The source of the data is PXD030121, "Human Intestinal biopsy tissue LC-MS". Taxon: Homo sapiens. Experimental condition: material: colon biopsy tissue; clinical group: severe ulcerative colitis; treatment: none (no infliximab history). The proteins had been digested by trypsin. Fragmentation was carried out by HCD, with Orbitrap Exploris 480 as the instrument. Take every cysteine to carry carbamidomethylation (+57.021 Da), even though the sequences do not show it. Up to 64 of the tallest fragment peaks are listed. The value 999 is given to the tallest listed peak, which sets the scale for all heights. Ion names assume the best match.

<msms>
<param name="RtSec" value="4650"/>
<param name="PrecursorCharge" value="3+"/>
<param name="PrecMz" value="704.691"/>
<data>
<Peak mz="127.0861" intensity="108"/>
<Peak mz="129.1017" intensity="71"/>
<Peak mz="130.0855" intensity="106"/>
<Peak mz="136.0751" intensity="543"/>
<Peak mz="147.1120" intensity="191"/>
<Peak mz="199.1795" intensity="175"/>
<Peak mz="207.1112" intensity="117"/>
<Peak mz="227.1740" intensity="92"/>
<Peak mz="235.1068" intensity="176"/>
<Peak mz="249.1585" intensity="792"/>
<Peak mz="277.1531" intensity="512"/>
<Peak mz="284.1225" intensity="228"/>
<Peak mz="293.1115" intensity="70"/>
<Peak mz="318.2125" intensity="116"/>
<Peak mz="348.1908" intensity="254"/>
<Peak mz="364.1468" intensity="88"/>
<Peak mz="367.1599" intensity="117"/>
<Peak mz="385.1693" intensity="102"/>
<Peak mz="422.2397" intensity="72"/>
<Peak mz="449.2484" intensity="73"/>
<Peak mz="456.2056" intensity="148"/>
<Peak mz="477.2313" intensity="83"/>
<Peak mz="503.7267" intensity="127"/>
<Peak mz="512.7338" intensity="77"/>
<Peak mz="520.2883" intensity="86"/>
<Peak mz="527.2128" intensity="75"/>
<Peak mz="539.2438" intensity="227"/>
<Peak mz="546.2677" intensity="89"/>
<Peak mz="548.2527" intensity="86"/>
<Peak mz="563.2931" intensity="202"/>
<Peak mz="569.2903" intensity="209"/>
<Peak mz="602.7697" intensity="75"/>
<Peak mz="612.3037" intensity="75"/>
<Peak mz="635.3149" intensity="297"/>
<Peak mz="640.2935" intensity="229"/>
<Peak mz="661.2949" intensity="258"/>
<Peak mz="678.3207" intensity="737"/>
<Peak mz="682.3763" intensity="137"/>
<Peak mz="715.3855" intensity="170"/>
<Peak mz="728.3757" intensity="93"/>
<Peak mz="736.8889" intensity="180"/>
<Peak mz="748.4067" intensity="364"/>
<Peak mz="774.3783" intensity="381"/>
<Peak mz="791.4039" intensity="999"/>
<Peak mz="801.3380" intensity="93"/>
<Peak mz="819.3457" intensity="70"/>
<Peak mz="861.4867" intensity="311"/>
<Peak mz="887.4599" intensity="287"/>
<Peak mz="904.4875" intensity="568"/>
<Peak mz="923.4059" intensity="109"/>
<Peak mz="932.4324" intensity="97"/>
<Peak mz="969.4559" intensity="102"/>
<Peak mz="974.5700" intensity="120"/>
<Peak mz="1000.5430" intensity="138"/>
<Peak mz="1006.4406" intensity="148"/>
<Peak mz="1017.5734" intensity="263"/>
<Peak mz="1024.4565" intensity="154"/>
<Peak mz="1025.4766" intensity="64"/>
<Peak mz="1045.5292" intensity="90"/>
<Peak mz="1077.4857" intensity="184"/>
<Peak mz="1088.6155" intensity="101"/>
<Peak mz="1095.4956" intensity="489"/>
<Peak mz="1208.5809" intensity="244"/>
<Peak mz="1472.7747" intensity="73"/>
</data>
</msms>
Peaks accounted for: {"791.4039": "y6", "249.1585": "a2", "678.3207": "y5", "904.4875": "y7", "136.0751": "immonium Y", "277.1531": "b2", "1095.4956": "b10", "774.3783": "y6-NH3", "887.4599": "y7-NH3", "1017.5734": "y8", "661.2949": "y5-NH3", "348.1908": "b3", "1208.5809": "b11", "640.2935": "b5", "284.1225": "int. PAD", "569.2903": "int. PADTAL", "563.2931": "y4", "147.1120": "y1", "1077.4857": "b10-H2O", "736.8889": "y13 2+", "235.1068": "int. YA", "199.1795": "int. LL-CO", "1024.4565": "b9", "1006.4406": "b9-H2O", "456.2056": "int. PADTA", "1000.5430": "y8-NH3", "207.1112": "int. YA-CO", "318.2125": "y2", "923.4059": "b8", "130.0855": "y1-NH3", "385.1693": "int. PADT", "1088.6155": "y9", "728.3757": "y13-NH3 2+", "227.1740": "int. LL", "546.2677": "y4-NH3", "364.1468": "int. AYE", "612.3037": "a5", "527.2128": "int. YAYE", "1472.7747": "y13", "449.2484": "y3", "129.1017": "y1-H2O", "293.1115": "int. YE"}
Proposed peptide: LYAYEPADTALLLDNMK(carb)K [90%]
Mods: carbamylation on K17; Formula: C95H150N22O30S; Monoisotopic mass: 2111.0609 Da; Matched intensity: 77%; Protein: Anterior gradient protein 2 homolog (AGR2, O95994); Residues: 149-166; Species: Homo sapiens; Neutral mass: 2111.051 Da